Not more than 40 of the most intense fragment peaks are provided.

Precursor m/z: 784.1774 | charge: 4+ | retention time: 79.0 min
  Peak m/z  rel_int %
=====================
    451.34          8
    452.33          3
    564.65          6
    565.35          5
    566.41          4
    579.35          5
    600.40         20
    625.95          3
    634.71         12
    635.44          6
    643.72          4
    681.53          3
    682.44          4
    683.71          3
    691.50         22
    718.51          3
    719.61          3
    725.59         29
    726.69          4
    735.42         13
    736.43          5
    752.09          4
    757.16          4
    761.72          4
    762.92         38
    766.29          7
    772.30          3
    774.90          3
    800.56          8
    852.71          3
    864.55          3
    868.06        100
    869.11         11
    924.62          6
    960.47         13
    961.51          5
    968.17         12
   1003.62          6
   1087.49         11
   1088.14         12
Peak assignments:
- y1+, 451.34
- y2+, 579.35
- y12++, 868.06
- y13++, 924.62
- y14++, 968.17
- y15++, 1003.62
- y17++, 1087.49
- y17+++, 725.59
- b4+, 735.42
- b6+, 960.47
- b9++, 600.40
- b11-H2O++, 691.50
- b4+ M+1, 736.43
- b6+ M+1, 961.51
Likeliest peptide: (tmtpro)-SLETPQPAASLPDNTMVTHLFQK(tmtpro) 0.99
Mods: a TMTpro tag on the N-terminus and a TMTpro tag on K23
Theoretical neutral mass: 3132.6775 Da
Matched intensity: 61%
Bond coverage: 8 of 22
Observed mass: 3132.680 Da

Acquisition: In terms of species, the sample is from Homo sapiens. Sample conditions: material: retina (macular punch inferior to fovea); mixed in multiplex: post-mortem interval 12 h and 18 h, 7 donors; fraction: high pH fraction 31% acetonitrile. Protease: trypsin. Instrument = Orbitrap Eclipse; fragmentation = CID. Fragment tolerance: 0.5 m/z.